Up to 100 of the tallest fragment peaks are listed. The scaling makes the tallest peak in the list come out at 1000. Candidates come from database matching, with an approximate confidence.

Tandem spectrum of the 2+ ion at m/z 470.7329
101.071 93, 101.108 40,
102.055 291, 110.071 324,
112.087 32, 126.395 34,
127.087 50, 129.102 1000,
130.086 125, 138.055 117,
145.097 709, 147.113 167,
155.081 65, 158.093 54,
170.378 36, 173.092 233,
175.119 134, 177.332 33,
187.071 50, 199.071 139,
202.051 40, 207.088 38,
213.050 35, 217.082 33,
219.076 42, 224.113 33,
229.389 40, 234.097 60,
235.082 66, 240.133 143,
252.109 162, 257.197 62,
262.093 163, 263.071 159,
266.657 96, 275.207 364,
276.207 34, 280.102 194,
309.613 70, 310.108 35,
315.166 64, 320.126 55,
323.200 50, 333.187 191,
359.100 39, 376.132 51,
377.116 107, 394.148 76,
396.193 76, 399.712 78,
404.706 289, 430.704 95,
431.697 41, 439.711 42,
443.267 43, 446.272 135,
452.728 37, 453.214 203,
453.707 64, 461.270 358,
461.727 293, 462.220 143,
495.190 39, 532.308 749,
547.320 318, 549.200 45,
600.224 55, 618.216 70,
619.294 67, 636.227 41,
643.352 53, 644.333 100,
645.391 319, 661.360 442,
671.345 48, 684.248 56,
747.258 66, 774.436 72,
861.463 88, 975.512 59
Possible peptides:
#1 [+27.9949]-NHNTIGTR: 80%
Neutral mass: 939.451 Da
Peaks accounted for: 110.071 [H immonium]; 112.087 [R-17 immonium]; 158.093 [y1-17]; 175.119 [y1]; 252.109 [a2]; 262.093 [b2-18]; 280.102 [b2]; 333.187 [y3]; 376.132 [b3-18]; 377.116 [b3-17]; 394.148 [b3]; 399.712 [y7^2]; 446.272 [y4]; 461.727 [precursor-18^2]; 462.220 [precursor-17^2]; 495.190 [b4]; 547.320 [y5]; 643.352 [y6-18]; 644.333 [y6-17]; 661.360 [y6]

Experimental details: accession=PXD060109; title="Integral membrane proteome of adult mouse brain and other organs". Species: Mus musculus. Sample conditions: genotype: wild type; material: intestine; extract: integral membrane fraction (carbonate-extracted); time: adult. The protease used was trypsin.